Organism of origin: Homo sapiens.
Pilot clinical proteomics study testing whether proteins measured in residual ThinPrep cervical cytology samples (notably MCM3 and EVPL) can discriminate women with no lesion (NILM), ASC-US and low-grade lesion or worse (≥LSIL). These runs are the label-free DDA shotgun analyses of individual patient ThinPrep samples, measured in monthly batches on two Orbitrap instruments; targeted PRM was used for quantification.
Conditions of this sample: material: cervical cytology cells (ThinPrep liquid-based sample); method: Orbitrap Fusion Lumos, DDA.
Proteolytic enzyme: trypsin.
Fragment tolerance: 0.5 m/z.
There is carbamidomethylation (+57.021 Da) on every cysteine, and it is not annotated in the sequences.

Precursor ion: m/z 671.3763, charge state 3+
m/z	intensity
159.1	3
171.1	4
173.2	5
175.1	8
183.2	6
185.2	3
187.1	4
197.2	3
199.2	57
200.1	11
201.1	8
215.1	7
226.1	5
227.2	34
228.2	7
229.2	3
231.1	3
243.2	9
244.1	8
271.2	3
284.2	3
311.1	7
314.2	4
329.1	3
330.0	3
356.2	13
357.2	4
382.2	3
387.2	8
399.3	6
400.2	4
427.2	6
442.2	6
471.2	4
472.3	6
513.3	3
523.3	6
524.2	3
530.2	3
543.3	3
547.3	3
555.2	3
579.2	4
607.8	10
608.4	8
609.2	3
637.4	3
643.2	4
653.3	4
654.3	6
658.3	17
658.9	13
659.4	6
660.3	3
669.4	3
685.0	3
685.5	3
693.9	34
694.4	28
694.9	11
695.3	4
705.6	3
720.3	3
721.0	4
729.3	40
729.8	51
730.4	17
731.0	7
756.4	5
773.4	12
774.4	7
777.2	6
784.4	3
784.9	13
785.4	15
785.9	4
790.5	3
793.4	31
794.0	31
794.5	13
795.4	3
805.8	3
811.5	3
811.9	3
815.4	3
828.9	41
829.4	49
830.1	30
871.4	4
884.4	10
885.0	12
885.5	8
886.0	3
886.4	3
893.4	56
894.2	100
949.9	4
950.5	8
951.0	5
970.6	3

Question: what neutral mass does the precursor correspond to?
Subtract 1.00728 from the m/z and multiply the result by 3: 2011.107 Da.

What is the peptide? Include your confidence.
LLEAQAATGGIVDLLSRER [0.99]

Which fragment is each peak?
y1: 175.1
a2: 199.2
b2: 227.2
b3: 356.2
b3 isotope: 357.2
b4: 427.2
y4: 547.3
b5: 555.2
y11++: 607.8
y12++: 658.3
y13++: 693.9
y14++: 729.8
y6: 773.4
y6 isotope: 774.4
y15-NH3++ or y15-H2O++: 784.9
y15++: 793.4
y16++: 829.4
y17-H2O++ or a10: 884.4
y17++: 893.4
y18++: 950.5

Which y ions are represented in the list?
y1, y4, y6, y11, y12, y13, y14, y15, y16, y17 and y18.